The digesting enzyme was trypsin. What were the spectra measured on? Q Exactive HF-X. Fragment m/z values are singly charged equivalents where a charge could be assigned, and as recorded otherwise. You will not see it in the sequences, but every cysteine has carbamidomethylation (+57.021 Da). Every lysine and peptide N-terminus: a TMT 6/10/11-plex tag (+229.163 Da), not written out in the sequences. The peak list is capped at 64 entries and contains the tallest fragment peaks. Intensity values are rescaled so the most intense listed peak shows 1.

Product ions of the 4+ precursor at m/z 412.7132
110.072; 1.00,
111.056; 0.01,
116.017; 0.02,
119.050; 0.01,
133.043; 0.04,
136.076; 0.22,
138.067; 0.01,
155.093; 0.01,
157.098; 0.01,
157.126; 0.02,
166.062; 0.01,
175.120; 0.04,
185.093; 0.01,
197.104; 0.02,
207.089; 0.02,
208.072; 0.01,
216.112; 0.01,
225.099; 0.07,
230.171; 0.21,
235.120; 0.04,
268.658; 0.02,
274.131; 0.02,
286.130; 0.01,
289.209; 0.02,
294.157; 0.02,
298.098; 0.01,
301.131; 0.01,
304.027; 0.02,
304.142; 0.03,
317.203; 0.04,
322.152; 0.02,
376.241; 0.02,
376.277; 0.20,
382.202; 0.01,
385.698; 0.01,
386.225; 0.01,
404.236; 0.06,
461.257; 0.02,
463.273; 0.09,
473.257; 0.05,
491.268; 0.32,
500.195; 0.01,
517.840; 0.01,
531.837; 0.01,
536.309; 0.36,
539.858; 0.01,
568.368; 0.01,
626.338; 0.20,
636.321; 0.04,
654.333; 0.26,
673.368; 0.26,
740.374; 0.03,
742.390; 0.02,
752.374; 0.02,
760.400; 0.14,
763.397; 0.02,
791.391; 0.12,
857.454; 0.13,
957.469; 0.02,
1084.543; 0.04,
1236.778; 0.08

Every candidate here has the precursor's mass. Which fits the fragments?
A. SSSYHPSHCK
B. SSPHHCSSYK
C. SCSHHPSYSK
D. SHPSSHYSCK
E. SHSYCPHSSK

It's A: SSSYHPSHCK.

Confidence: 99%
Peak assignments:
immonium H	110.072
immonium C(cam)	133.043
immonium Y	136.076
internal-PS-CO	157.098
internal-PS	185.093
internal-SH-CO	197.104
internal-SH-H2O	207.089
internal-SH	225.099
cleaved tag	230.171
internal-HP	235.120
y2++	268.658
a1	289.209
internal-HC	298.098
internal-YH	301.131
internal-HPS-H2O	304.142
b1	317.203
internal-HPS	322.152
a2	376.241
y1	376.277
b2-H2O	386.225
b2	404.236
a3	463.273
b3-H2O	473.257
b3	491.268
y2	536.309
a4	626.338
b4-H2O	636.321
b4	654.333
y3	673.368
y4-H2O	742.390
y4	760.400
a5	763.397
b5	791.391
y5	857.454
b7-H2O	957.469